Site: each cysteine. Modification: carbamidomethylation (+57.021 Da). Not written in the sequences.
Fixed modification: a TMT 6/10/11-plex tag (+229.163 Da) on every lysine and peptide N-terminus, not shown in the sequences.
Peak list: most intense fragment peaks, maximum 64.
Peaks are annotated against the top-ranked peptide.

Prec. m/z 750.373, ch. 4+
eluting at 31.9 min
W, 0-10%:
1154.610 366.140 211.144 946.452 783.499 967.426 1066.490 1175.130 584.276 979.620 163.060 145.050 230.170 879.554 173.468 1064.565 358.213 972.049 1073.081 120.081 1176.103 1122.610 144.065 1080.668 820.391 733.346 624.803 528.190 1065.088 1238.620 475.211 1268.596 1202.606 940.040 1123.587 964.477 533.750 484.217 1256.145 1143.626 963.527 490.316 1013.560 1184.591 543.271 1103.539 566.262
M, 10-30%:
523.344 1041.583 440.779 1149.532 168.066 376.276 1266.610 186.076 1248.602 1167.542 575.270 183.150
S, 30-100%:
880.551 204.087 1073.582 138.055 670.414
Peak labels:
120.081  F immonium
138.055  ox HexNAc fragment
144.065  ox HexNAc fragment
168.066  ox HexNAc-2H2O
183.150  PL-CO internal
186.076  ox HexNAc-H2O
204.087  ox HexNAc
211.144  PL internal
230.170  intact tag
358.213  PLF internal
366.140  ox HexHexNAc
376.276  y1
440.779  y5++
490.316  y6++
523.344  y2
528.190  ox Hex2HexNAc
670.414  y3
783.499  y4
880.551  y5
946.452  b7-H2O
972.049  Y0++
979.620  y6
1073.582  Y1++
1080.668  y7
1175.130  Y2++
1256.145  Y3++
Proposed peptide: ANDSM[Oxidation]VTVPLFFK plus an N-glycan near 1054 Da; its composition is open, taking the precursor as the M+1 isotope peak, 90%

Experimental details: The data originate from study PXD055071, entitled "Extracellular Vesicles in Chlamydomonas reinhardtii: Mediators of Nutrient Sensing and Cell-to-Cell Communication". Taxonomy: Chlamydomonas reinhardtii. Experimental condition: material: extracellular vesicles from culture medium. Proteins were cut into peptides with trypsin. Tandem mass spectra were obtained on Orbitrap Fusion by means of HCD fragmentation.